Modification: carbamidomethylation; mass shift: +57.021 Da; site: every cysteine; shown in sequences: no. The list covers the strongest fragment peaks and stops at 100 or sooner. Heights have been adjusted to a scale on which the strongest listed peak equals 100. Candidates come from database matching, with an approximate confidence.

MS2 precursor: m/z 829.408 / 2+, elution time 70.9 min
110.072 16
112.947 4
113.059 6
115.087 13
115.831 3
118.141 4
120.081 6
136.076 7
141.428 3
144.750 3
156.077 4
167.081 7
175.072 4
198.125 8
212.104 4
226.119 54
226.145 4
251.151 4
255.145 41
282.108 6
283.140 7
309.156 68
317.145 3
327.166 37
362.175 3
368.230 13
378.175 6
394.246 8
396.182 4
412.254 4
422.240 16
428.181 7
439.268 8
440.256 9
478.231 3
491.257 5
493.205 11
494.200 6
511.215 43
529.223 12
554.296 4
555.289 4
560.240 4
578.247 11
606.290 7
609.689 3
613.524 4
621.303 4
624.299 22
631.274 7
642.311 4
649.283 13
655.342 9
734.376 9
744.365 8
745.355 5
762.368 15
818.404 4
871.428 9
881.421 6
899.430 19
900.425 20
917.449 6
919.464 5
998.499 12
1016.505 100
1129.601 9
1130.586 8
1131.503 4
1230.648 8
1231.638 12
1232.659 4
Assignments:
255.145 y2
368.230 y3
439.268 y4
554.296 y5
655.342 y6
818.404 y7
919.464 y8
1016.505 y9
1129.601 y10
1230.648 y11
428.181 b4
529.223 b5
642.311 b6
998.499 y9-H2O
282.108 b3-H2O
511.215 b5-H2O
624.299 b6-H2O
762.368 b14-NH3++
175.072 a2
198.125 int(PQ-CO)
226.119 int(PQ)
251.151 int(LH)
309.156 int(PQT-H2O)
327.166 int(PQT)
362.175 int(PTY)
578.247 int(PTYTD)
649.283 int(PTYTDA)
110.072 imm H
136.076 imm Y
Leading candidate: DSPQTIPTYTDALHV
Est. probability: 99%
Close rivals: none in contention
Matched intensity: 66% | Cleavages seen: 10 of 14 | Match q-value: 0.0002 | Protein match: Caspase-14 (CASP14, P31944) | Protein positions: 154-168 | Organism: Homo sapiens | Order taken from the database: D1-Q4, H14-V15

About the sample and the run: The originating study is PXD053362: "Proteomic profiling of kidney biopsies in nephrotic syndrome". Sampled organism(s): Homo sapiens. Sample details: material: laser-microdissected kidney biopsy tissue (FFPE); clinical group: idiopathic nephrotic syndrome. Digestion: trypsin. The instrument in this experiment was Orbitrap Exploris 480; ions were fragmented by HCD.